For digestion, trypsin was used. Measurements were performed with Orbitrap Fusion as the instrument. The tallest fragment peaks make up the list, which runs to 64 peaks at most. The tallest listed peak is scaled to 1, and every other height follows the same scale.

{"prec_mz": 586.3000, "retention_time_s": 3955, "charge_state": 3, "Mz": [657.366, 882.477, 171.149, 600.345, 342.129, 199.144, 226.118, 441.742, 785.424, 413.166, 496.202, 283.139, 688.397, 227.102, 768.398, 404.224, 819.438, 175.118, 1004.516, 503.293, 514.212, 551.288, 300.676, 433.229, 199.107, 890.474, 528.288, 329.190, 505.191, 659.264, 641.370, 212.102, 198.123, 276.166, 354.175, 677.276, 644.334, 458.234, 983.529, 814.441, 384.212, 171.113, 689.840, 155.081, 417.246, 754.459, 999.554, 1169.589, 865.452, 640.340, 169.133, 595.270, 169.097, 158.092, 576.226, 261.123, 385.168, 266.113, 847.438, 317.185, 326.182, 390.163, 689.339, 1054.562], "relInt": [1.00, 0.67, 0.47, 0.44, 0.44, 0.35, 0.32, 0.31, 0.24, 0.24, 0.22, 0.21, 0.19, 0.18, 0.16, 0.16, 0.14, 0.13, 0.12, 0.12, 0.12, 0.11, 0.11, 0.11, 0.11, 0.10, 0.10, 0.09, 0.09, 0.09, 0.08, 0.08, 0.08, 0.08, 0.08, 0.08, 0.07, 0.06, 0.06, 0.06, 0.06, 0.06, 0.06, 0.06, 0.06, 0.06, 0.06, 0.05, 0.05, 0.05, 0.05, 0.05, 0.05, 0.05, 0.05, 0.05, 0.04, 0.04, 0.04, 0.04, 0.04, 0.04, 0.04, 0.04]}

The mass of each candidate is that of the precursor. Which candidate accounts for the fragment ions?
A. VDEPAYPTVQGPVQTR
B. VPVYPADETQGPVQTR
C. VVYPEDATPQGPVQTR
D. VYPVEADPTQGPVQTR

(C)
Matched b and y ions stand at 9 for A, 9 for B, 15 for C and 11 for D.

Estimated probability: 0.99
Peak assignments: internal-GP (155.081) | y1-NH3 (158.092) | internal-TP-CO (171.113) | a2 (171.149) | y1 (175.118) | internal-PQ-CO (198.123) | internal-TP (199.107) | b2 (199.144) | internal-PQ (226.118) | internal-PE (227.102) | internal-YP (261.123) | y2 (276.166) | y5++ (300.676) | y6++ (329.190) | internal-PED (342.129) | y7-H2O++ (384.212) | internal-DATP (385.168) | internal-YPE (390.163) | y3 (404.224) | internal-PEDA (413.166) | y8-NH3++ (433.229) | y8++ (441.742) | y4 (503.293) | internal-YPED (505.191) | internal-PEDAT (514.212) | y5 (600.345) | y6-NH3 (640.340) | y6 (657.366) | y13-H2O++ (689.339) | y13-H2O++ M+1 (689.840) | y7-NH3 (768.398) | y7 (785.424) | y8-NH3 (865.452) | y8 (882.477) | y9 (983.529) | y10 (1054.562) | y11 (1169.589)
Probable second peptide in the scan: APNAMGTLGNVK (2+, m/z 586.81): b2 (169.097) | b3 (283.139) | b4 (354.175) | y4 (417.246) | y7 (688.397) | y8 (819.438) | y9 (890.474) | y10 (1004.516)